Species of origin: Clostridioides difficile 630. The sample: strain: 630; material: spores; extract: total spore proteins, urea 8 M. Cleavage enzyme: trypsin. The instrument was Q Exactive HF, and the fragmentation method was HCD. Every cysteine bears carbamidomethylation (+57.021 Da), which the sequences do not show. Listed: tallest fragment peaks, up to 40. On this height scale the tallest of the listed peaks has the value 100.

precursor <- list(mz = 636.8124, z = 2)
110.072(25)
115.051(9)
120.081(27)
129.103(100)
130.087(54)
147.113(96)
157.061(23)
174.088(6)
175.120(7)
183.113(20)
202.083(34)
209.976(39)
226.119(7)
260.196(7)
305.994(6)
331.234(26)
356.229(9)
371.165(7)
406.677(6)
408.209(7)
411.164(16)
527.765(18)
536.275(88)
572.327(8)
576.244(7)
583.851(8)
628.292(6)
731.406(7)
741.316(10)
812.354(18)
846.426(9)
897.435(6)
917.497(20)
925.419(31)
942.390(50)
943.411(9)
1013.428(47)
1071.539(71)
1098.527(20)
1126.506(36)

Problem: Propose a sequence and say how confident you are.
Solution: SNPQDREDALK
Confidence: confident, 99%

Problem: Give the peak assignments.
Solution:
147.113,y1
260.196,y2
331.234,y3
731.406,y6
846.426,y7
1071.539,y9
536.275,y9^2+
202.083,b2
942.390,b8
1013.428,b9
1126.506,b10
129.103,y1-H2O
130.087,y1-NH3
527.765,y9-NH3^2+
174.088,a2
628.292,prec-NH3^2+
226.119,internal-PQ
741.316,internal-PQDRED

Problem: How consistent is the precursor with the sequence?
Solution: Calc. m/z 636.8126, error -0.3 ppm.

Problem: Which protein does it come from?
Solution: NH(3)-dependent NAD(+) synthetase (nadE, Q189Z0), residues 61 to 71.

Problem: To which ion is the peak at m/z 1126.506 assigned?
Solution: m/z 1126.506, ion b10, the first 10 residues (SNPQDREDAL), charge 1+.

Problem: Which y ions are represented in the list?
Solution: y1, y2, y3, y6, y7 and y9.